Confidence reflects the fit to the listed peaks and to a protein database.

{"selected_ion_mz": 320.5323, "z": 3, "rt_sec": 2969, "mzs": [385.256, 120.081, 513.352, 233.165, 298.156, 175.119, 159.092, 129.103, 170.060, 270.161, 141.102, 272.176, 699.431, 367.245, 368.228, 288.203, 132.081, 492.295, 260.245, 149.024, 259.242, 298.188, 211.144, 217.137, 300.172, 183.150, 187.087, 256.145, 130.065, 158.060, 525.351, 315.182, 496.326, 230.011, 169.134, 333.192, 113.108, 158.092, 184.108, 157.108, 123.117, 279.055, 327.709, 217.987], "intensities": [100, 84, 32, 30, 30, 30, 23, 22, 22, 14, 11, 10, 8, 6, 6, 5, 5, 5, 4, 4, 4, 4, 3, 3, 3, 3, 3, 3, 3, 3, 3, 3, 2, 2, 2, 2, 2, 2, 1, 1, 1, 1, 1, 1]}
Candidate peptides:
1. FIWKPLR - 99%
Modifications: none; Calculated monoisotopic mass: 958.5753 Da; Intensity explained: 69%; Cleavages seen: 5 of 6; Protein: GPI ethanolamine phosphate transferase 2, catalytic subunit (PIGG, Q5H8A4); Location: 830-836; Species: Homo sapiens; Precursor neutral mass: 958.575 Da; Residues the ladder does not order: F1-I2
Identified fragments: 120.081 = imm F, 157.108 = y_1-H2O, 158.092 = y_1-NH3, 159.092 = imm W, 175.119 = y_1, 183.150 = PL-CO internal, 211.144 = PL internal, 233.165 = a_2, 272.176 = IW-CO internal, 288.203 = y_2, 300.172 = IW internal, 315.182 = WK internal, 367.245 = y_3-H2O, 368.228 = y_3-NH3, 385.256 = y_3, 496.326 = y_4-NH3, 513.352 = y_4, 699.431 = y_5

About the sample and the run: Sample species: Homo sapiens. Peptides were generated by digestion with trypsin. Precursors were fragmented using HCD.